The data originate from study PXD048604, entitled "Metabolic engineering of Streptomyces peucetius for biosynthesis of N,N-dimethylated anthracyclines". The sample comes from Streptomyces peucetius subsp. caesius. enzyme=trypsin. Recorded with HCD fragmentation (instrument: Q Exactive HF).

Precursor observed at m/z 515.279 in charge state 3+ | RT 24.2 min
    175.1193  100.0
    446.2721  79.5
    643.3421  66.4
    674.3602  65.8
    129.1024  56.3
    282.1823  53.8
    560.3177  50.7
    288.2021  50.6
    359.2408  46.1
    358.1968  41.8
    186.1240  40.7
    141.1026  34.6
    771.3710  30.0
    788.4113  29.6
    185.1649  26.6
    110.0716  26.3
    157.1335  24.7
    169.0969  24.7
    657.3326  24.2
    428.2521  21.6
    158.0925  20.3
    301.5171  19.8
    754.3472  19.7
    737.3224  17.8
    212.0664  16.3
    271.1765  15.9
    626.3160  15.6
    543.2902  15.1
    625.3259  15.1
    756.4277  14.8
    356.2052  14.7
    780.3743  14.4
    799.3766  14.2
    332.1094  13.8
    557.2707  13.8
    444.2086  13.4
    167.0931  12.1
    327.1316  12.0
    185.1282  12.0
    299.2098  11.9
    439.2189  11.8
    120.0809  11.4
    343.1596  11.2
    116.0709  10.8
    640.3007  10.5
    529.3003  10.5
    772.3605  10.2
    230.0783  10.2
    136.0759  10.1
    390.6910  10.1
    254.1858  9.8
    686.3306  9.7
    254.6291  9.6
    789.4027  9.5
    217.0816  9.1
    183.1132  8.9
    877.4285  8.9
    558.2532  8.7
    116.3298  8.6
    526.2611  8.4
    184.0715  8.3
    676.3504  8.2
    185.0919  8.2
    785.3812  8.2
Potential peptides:
* [Carbamidomethyl]-LKETNLNNNSALR, 70%
Neutral mass: 1542.815 Da
Explained peaks:
- 175.1193: y1
- 446.2721: y4
- 643.3421: b5
- 674.3602: y6
- 282.1823: b2-NH3
- 560.3177: y5
- 288.2021: y2
- 359.2408: y3
- 141.1026: b2-H2O++
- 771.3710: y7-NH3
- 788.4113: y7
- 157.1335: internal-AL-CO
- 657.3326: y6-NH3
- 428.2521: b3
- 158.0925: y1-NH3
- 271.1765: y2-NH3
- 626.3160: b5-NH3
- 543.2902: y5-NH3
- 625.3259: b5-H2O
- 756.4277: b6
- 185.1282: internal-AL
- 299.2098: b2
- 529.3003: b4
- 676.3504: b12-H2O++